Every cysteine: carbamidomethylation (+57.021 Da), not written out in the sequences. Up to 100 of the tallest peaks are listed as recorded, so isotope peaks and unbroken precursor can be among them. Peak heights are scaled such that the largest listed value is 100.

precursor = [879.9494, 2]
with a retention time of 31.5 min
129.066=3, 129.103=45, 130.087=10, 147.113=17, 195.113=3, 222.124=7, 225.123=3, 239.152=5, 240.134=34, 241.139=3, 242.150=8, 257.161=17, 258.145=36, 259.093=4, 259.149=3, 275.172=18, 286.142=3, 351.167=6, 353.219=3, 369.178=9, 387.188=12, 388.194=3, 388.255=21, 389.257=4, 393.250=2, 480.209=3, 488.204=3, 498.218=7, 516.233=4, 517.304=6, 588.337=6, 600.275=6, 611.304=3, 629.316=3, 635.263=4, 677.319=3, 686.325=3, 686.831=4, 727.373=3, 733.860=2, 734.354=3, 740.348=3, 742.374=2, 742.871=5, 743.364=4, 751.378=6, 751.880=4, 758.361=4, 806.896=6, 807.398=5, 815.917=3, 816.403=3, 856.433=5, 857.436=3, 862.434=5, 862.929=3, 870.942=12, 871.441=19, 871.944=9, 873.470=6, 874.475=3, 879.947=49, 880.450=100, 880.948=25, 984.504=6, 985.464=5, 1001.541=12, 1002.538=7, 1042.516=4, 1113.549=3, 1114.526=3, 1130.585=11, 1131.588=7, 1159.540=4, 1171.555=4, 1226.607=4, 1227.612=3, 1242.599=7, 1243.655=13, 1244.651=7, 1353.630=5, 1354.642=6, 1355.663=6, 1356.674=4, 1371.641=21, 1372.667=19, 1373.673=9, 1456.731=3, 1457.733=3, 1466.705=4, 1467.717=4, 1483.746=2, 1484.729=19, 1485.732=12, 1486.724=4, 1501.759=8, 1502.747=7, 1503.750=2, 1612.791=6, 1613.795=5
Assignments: 147.11 [y1] | 275.17 [y2] | 388.26 [y3] | 517.30 [y4] | 588.34 [y5] | 873.47 [y7] | 1001.54 [y8] | 1130.59 [y9] | 1243.66 [y10] | 1501.76 [y12] | 751.38 [y12(2+)] | 258.15 [b2] | 387.19 [b3] | 516.23 [b4] | 629.32 [b5] | 758.36 [b6] | 1042.52 [b8] | 1171.56 [b9] | 1242.60 [b10] | 1371.64 [b11] | 686.33 [b11(2+)] | 1484.73 [b12] | 742.87 [b12(2+)] | 1612.79 [b13] | 806.90 [b13(2+)] | 129.10 [y1-18] | 130.09 [y1-17] | 257.16 [y2-18] | 984.50 [y8-17] | 1113.55 [y9-17] | 1355.66 [y11-17] | 1483.75 [y12-18] | 742.37 [y12-18(2+)] | 240.13 [b2-18] | 369.18 [b3-18] | 498.22 [b4-18] | 611.30 [b5-18] | 740.35 [b6-18] | 1353.63 [b11-18] | 677.32 [b11-18(2+)] | 1466.71 [b12-18] | 733.86 [b12-18(2+)] | 734.35 [b12-17(2+)] | 1456.73 [a12] | 870.94 [precursor-18(2+)] | 871.44 [precursor-17(2+)] | 879.95 [precursor(2+)] | 242.15 [int LQ] | 259.09 [int EE] | 241.14 [b2-18 M+1] | 259.15 [b2 M+1] | 388.19 [b3 M+1] | 389.26 [y3 M+1] | 686.83 [b11(2+) M+1] | 751.88 [y12(2+) M+1] | 807.40 [b13(2+) M+1] | 871.94 [precursor-17(2+) M+1] | 874.48 [y7 M+1] | 880.45 [precursor(2+) M+1] | 880.95 [precursor(2+) M+2] | 1002.54 [y8 M+1] | 1131.59 [y9 M+1] | 1244.65 [y10 M+1] | 1354.64 [b11-18 M+1] | 1356.67 [y11-17 M+1] | 1457.73 [a12 M+1] | 1467.72 [b12-18 M+1] | 1485.73 [b12 M+1] | 1486.72 [b12 M+2] | 1613.80 [b13 M+1]
Candidate: EKEELEQREAELQK
Estimated confidence: 99%
Calculated monoisotopic mass: 1757.8796 Da | Share of listed intensity explained: 85% | Precursor neutral mass: 1757.884 Da

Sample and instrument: Sampled organism(s): Homo sapiens. Sample conditions: material: cell line; strain: CAOV3. Peptides were produced with trypsin as the protease. Fragmentation by HCD.